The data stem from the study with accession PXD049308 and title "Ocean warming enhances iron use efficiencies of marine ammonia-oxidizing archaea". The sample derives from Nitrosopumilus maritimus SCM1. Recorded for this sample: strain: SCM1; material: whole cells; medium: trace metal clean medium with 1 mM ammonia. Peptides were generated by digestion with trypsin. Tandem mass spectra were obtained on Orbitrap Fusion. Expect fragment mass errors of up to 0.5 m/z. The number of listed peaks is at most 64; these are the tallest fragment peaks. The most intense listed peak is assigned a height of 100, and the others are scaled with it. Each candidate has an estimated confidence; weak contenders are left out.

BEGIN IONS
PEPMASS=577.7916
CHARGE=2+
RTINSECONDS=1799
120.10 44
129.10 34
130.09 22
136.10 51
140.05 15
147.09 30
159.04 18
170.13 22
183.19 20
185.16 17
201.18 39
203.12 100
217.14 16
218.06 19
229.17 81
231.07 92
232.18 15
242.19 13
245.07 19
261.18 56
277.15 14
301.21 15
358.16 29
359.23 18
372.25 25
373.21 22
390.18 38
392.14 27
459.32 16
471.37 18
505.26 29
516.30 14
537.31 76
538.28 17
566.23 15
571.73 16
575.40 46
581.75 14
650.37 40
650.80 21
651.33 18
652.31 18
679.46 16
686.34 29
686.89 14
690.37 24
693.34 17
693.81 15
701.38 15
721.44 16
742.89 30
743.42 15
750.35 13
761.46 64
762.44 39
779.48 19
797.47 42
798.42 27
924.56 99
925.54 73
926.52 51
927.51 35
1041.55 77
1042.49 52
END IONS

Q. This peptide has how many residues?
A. It contains 9 residues.

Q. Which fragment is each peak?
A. {"147.09": "y1", "261.18": "y2", "390.18": "y3", "537.31": "y4", "650.37": "y5", "797.47": "y6", "926.52": "y7", "1041.55": "y8", "229.17": "b2", "358.16": "b3", "505.26": "b4", "129.10": "y1-18", "372.25": "y3-18", "779.48": "y6-18", "201.18": "a2", "120.10": "imm F", "538.28": "y4 isotope", "798.42": "y6 isotope", "927.51": "y7 isotope", "1042.49": "y8 isotope"}

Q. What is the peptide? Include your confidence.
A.
1. IDEFLFENK (99%)

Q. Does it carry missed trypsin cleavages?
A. None.

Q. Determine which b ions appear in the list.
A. b2, b3 and b4.

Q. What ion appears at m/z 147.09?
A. The peak at m/z 147.09 comes from y1, that is, the last residue (K), charge 1+.

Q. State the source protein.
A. Tryptophan--tRNA ligase (Nmar_1490, A9A4T2), residues 362 to 370.